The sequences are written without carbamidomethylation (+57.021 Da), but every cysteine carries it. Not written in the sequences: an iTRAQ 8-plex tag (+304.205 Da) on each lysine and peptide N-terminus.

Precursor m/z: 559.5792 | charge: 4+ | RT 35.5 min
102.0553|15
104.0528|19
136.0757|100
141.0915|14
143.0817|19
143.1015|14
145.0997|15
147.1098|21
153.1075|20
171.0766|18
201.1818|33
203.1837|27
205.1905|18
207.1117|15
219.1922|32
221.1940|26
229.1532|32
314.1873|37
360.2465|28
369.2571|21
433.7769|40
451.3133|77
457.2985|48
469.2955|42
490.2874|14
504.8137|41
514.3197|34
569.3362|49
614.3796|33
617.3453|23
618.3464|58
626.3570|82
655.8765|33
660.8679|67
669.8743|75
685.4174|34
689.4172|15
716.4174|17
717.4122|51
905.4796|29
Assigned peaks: 451.31 is y1 +K, 614.38 is y2 +Y, 685.42 is y3 +A, 369.26 is b1++ +K, 433.78 is b2++ +E, 469.30 is b3++ +A, 504.81 is b4++ +A, 569.34 is b5++ +E, 626.36 is b6++ +N, 669.87 is b7++ +S, 617.35 is b6-H2O++, 660.87 is b7-H2O++, 717.41 is b8-H2O++, 143.08 is AA internal, 102.06 is Imm-E, 136.08 is Imm-Y
First choice: KEAAENSLVAYK
Match confidence: high
Chemical formula: C79[13C]21H167N24[15N]3O29; Calculated monoisotopic mass: 2234.3039 Da; Mass error: -7.2 ppm; Share of listed intensity explained: 56%; Cleavages seen: 10 of 11; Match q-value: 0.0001; Precursor neutral mass: 2234.288 Da

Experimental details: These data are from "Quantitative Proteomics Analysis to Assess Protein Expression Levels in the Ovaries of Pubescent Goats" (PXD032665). The sample was sourced from Capra hircus. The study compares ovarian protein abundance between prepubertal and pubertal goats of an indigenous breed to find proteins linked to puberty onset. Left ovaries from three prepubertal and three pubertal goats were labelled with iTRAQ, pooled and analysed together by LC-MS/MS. The proteins had been digested by trypsin. Spectrometer: Q Exactive HF.